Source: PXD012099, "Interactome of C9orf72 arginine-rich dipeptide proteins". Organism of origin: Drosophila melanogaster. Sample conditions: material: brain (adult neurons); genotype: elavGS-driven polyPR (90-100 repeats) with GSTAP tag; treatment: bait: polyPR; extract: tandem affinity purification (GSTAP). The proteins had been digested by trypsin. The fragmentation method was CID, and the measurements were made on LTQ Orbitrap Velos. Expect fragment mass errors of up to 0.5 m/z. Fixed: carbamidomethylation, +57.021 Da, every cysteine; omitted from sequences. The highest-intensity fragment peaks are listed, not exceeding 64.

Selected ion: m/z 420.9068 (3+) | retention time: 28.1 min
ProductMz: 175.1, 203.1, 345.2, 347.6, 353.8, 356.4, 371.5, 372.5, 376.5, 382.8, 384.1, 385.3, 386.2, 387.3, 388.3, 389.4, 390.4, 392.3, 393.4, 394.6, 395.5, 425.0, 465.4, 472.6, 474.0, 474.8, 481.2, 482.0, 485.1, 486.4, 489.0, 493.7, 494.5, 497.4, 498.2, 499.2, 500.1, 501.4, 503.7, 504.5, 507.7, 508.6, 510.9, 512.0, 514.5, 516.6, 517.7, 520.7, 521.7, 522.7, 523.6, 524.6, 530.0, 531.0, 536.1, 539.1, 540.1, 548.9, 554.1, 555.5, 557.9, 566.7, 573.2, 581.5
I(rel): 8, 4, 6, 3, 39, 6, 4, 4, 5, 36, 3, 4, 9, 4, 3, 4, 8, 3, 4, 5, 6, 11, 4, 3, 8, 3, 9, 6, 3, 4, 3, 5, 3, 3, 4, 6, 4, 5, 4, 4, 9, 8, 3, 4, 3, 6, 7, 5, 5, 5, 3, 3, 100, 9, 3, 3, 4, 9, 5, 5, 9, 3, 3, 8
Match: DSPLHRPLPTK [0.99]
Formula: C56H93N17O16
Calculated mass: 1259.6986 Da
Explained intensity: 47%
Bonds covered: 6 of 10
From protein: Z band alternatively spliced PDZ-motif protein 66, isoform E (Zasp66, Q8IQB4)
Location: 323-333
Protein's organism: Drosophila melanogaster
Precursor neutral mass: 1259.699 Da
Fragment ions:
b2	203.1
b6^2 or y9^3	353.8
y10^3	382.8
y7^2	425.0
y8^2	481.2
b9^2	507.7
y9^2	530.0
b10-H2O^2	548.9
b10^2	557.9